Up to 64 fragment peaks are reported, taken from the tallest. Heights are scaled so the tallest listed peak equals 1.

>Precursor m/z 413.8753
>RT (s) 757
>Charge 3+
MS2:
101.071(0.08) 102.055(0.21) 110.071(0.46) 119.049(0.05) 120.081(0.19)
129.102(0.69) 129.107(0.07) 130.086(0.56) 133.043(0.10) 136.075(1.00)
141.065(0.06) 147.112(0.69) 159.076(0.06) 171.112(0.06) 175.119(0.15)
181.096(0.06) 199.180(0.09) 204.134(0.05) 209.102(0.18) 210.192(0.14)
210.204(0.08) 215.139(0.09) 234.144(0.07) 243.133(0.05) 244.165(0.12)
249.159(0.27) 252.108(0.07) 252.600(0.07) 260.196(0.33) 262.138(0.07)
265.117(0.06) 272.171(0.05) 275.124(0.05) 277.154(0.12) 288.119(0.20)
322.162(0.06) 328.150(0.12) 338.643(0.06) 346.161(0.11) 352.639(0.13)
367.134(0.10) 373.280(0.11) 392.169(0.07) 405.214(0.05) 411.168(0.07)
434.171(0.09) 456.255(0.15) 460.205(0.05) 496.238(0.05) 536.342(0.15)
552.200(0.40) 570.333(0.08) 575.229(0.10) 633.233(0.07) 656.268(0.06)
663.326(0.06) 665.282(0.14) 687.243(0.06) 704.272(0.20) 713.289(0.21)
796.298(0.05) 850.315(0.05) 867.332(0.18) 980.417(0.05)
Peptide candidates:
1. AHHNDEYIIK: 0.99
Modifications: none
Formula: C55H82N16O17
Calculated mass: 1238.6044 Da
Mass error: -0.3 ppm
Share of listed intensity explained: 65%
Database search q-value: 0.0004
Measured neutral mass: 1238.604 Da
Order not fixed by the main ion series: A1-H2
Fragment matches:
  102.055 immonium E
  110.071 immonium H
  129.102 y1-H2O
  130.086 y1-NH3
  136.075 immonium Y
  147.112 y1
  209.102 b2
  249.159 YI-CO internal
  252.108 HN internal
  260.196 y2
  275.124 HH internal
  277.154 YI internal
  288.119 b5 2+
  328.150 b3-H2O
  346.161 b3
  352.639 b6 2+
  367.134 HND internal
  373.280 y3
  434.171 b7 2+
  460.205 b4
  536.342 y4
  575.229 b5
  687.243 b6-NH3
  704.272 b6
  850.315 b7-NH3
  867.332 b7
  980.417 b8

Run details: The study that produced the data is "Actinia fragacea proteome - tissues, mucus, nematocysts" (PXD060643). Taxonomy: Actinia fragacea. The sample: extract: SDT buffer protein extract, trypsin digest. Cleaved with trypsin. Instrument of acquisition: Q Exactive HF.